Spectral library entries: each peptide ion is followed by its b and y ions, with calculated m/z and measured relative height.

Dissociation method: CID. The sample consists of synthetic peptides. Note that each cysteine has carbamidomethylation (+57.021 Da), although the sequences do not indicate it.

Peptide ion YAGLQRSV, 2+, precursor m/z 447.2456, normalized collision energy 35
205.118 (2) <y2>
235.108 (41) <b2>
292.129 (10) <b3>
330.195 (3) <y6++>
361.219 (11) <y3>
365.714 (3) <y7++>
388.706 (9) <b7++>
405.213 (13) <b4>
489.278 (40) <y4>
533.272 (5) <b5>
602.362 (7) <y5>
659.383 (100) <y6>
689.373 (5) <b6>
730.421 (8) <y7>
776.405 (2) <b7>

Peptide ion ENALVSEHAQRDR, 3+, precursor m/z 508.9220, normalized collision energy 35
175.119 (3) <y1>
244.093 (2) <b2>
315.130 (2) <b3>
323.175 (2) <y5++>
391.704 (5) <y6++>
428.214 (9) <b4>
456.226 (6) <y7++>
476.230 (1) <b9++>
499.742 (100) <y8++>
540.259 (2) <b10++>
549.276 (95) <y9++>
605.818 (16) <y10++>
641.337 (21) <y11++>
675.823 (3) <b12++>
698.358 (1) <y12++>

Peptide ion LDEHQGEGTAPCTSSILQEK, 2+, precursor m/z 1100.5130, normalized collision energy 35
404.214 (2) <y3>
495.220 (15) <b4>
517.298 (12) <y4>
519.728 (2) <b10++>
581.792 (5) <y10++>
617.311 (2) <y11++>
623.278 (19) <b5>
630.382 (2) <y5>
667.835 (4) <y12++>
680.300 (4) <b6>
696.345 (4) <y13++>
698.794 (2) <b13++>
717.414 (7) <y6>
742.310 (5) <b14++>
760.867 (3) <y14++>
785.826 (3) <b15++>
804.446 (10) <y7>
809.342 (18) <b7>
842.368 (2) <b16++>
853.407 (6) <y16++>
866.364 (5) <b8>
898.910 (4) <b17++>
905.494 (6) <y8>
921.936 (11) <y17++>
962.939 (12) <b18++>
967.412 (15) <b9>
986.457 (49) <y18++>
1027.460 (46) <b19++>
1038.449 (64) <b10>
1043.971 (5) <y19++>
1065.525 (17) <y9>
1135.501 (6) <b11>
1162.577 (100) <y10>
1233.614 (25) <y11>
1295.532 (6) <b12>
1334.662 (7) <y12>
1391.683 (28) <y13>
1396.580 (3) <b13>
1483.612 (2) <b14>
1570.644 (3) <b15>
1577.748 (23) <y15>
1683.728 (8) <b16>
1705.806 (6) <y16>
1796.812 (9) <b17>
1924.870 (5) <b18>

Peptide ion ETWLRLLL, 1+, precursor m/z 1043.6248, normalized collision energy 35
417.177 (4) <b3>
514.371 (5) <y4>
530.261 (4) <b4>
627.455 (6) <y5>
686.362 (36) <b5>
799.446 (16) <b6>
813.535 (9) <y6>
912.530 (47) <b7>
914.582 (100) <y7>

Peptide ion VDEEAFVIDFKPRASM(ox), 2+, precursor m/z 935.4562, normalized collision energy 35
473.188 (2) <b4>
484.237 (4) <y8++>
540.779 (2) <y9++>
544.225 (5) <b5>
577.276 (22) <y5>
590.313 (2) <y10++>
663.847 (4) <y11++>
691.293 (11) <b6>
699.366 (6) <y12++>
705.371 (13) <y6>
763.887 (3) <y13++>
773.899 (2) <b13++>
790.362 (10) <b7>
809.417 (2) <b14++>
828.409 (19) <y14++>
852.440 (49) <y7>
885.922 (3) <y15++>
903.446 (100) <b8>
967.467 (25) <y8>
1018.473 (8) <b9>
1080.551 (29) <y9>
1165.541 (6) <b10>
1179.619 (15) <y10>
1293.636 (2) <b11>
1326.688 (6) <y11>
1397.725 (3) <y12>

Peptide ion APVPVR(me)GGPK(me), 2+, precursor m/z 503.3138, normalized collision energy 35
169.097 (13) <b2>
258.181 (3) <y2>
268.166 (10) <b3>
315.203 (1) <y3>
369.735 (90) <y7++>
372.224 (8) <y4>
374.727 (2) <b8++>
419.269 (20) <y8++>
423.253 (3) <b9++>
464.287 (2) <b5>
467.795 (50) <y9++>
542.341 (2) <y5>
634.404 (2) <b6>
641.409 (3) <y6>
691.425 (1) <b7>
738.462 (100) <y7>
748.446 (5) <b8>
837.531 (16) <y8>
845.499 (2) <b9>
934.583 (2) <y9>

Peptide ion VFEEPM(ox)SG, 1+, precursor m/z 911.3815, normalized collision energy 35
310.107 (3) <y3>
407.159 (100) <y4>
505.229 (2) <b4>
536.202 (7) <y5>
602.282 (2) <b5>
665.245 (4) <y6>
749.317 (12) <b6>
812.313 (3) <y7>
836.349 (18) <b7>

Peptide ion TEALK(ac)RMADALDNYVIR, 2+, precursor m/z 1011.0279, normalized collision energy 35
387.271 (1) <y3>
415.219 (2) <b4>
529.769 (1) <b9++>
550.335 (2) <y4>
565.287 (1) <b10++>
585.324 (2) <b5>
664.378 (56) <y5>
718.869 (1) <y12++>
736.364 (2) <b13++>
741.425 (4) <b6>
779.405 (7) <y6>
803.922 (1) <y13++>
817.896 (3) <b14++>
860.464 (3) <y14++>
867.430 (3) <b15++>
872.466 (3) <b7>
892.489 (4) <y7>
895.983 (39) <y15++>
943.503 (5) <b8>
960.504 (3) <y16++>
963.526 (100) <y8>
1058.530 (92) <b9>
1078.553 (6) <y9>
1129.567 (2) <b10>
1149.590 (5) <y10>
1242.651 (3) <b11>
1280.630 (7) <y11>
1357.678 (51) <b12>
1436.731 (2) <y12>
1471.721 (1) <b13>
1634.784 (2) <b14>
1733.853 (2) <b15>
1846.937 (3) <b16>

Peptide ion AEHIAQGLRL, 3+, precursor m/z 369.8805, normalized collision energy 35
201.087 (6) <b2>
229.658 (6) <y4++>
261.637 (7) <b5++>
288.203 (10) <y2>
293.687 (19) <y5++>
325.666 (41) <b6++>
329.206 (7) <y6++>
338.146 (4) <b3>
354.177 (9) <b7++>
385.748 (1) <y7++>
401.287 (14) <y3>
410.719 (3) <b8++>
451.230 (7) <b4>
454.277 (9) <y8++>
458.309 (100) <y4>
488.770 (7) <b9++>
518.799 (7) <y9++>
522.267 (17) <b5>
586.367 (6) <y5>
650.326 (3) <b6>

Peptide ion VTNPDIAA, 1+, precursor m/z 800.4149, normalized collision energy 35
315.166 (2) <b3>
412.219 (2) <b4>
486.256 (42) <y5>
527.246 (8) <b5>
600.299 (16) <y6>
640.330 (100) <b6>
701.346 (2) <y7>
711.367 (66) <b7>

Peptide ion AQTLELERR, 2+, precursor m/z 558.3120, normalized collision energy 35
175.119 (39) <y1>
200.103 (17) <b2>
287.177 (6) <y4++>
301.151 (16) <b3>
331.220 (100) <y2>
351.698 (6) <y5++>
408.240 (8) <y6++>
414.235 (4) <b4>
458.764 (29) <y7++>
460.263 (6) <y3>
471.256 (3) <b8++>
522.793 (6) <y8++>
543.277 (14) <b5>
573.347 (29) <y4>
656.361 (7) <b6>
702.389 (8) <y5>
785.404 (21) <b7>
815.473 (6) <y6>
916.521 (9) <y7>
941.505 (54) <b8>

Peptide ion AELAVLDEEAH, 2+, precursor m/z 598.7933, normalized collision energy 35
201.087 (11) <b2>
227.114 (5) <y2>
300.617 (17) <y5++>
314.171 (21) <b3>
356.156 (8) <y3>
357.159 (9) <y6++>
385.208 (24) <b4>
406.693 (3) <y7++>
442.211 (8) <y8++>
484.277 (51) <b5>
485.199 (36) <y4>
498.753 (31) <y9++>
563.275 (11) <y10++>
712.388 (11) <b7>
713.310 (100) <y6>
812.378 (56) <y7>
841.430 (6) <b8>
883.416 (33) <y8>
970.473 (4) <b9>
996.500 (16) <y9>
1041.510 (3) <b10>